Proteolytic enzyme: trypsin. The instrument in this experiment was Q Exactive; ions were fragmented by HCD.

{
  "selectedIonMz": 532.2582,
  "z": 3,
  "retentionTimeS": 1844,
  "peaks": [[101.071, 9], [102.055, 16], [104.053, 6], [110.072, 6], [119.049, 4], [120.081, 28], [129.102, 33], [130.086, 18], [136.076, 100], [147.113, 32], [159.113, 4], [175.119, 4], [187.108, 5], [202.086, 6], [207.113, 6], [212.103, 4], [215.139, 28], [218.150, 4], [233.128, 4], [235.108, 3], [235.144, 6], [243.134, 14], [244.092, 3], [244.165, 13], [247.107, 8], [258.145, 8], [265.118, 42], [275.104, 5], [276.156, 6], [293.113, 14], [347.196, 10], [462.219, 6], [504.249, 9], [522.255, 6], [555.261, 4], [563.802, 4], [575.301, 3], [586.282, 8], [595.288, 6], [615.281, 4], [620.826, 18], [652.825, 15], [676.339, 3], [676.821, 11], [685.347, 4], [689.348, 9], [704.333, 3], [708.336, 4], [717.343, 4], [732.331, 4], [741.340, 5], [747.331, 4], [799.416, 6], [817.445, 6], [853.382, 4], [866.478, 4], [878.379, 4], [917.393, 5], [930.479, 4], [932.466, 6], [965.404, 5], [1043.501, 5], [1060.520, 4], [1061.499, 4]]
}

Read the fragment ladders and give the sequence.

The 3+ precursor ion, m/z 532.2582, has neutral mass 1593.753 Da.

y series | from C-terminus | start H2O + H+ (19.018):
y1 147.113: +128.095 = K
y2 276.156: +129.043 = E
y3 347.196: +71.040 = A
y4 462.219: +115.023 = D
y5 575.301: +113.082 = L/I
y6 689.348: +114.047 = N
y7 817.445: +128.097 = K
y8 932.466: +115.021 = D
y9 1060.520: +128.054 = Q
Intact peptide (MH+) less the final y ion: 534.24 = a gap, not read here

Combined: [534.24]QDKNLDAEK. These steps give only the mass of each gap. L is written for L/I.

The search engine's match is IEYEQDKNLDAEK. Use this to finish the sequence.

- IEYE: calculated 534.233, observed 534.24
Whole peptide: calculated 1593.752 Da, measured 1593.753.

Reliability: 0.99
Ion assignments: {"y1 +K": 147.113, "y2 +E": 276.156, "y3 +A": 347.196, "y4 +D": 462.219, "y5 +L": 575.301, "y6 +N": 689.348, "y7 +K": 817.445, "y8 +D": 932.466, "y9 +Q": 1060.520, "y10^2 +E": 595.288, "y11^2 +Y": 676.821, "y12^2 +E": 741.340, "b2 +IE": 243.134, "y1-H2O": 129.102, "y1-NH3": 130.086, "y2-H2O": 258.145, "y9-NH3": 1043.501, "y9-NH3^2": 522.255, "y10-H2O^2": 586.282, "y12-H2O^2": 732.331, "a2": 215.139, "QD internal": 244.092, "EY-CO internal": 265.118, "EY-H2O internal": 275.104, "EY internal": 293.113, "imm. Q": 101.071, "imm. E": 102.055, "imm. Y": 136.076}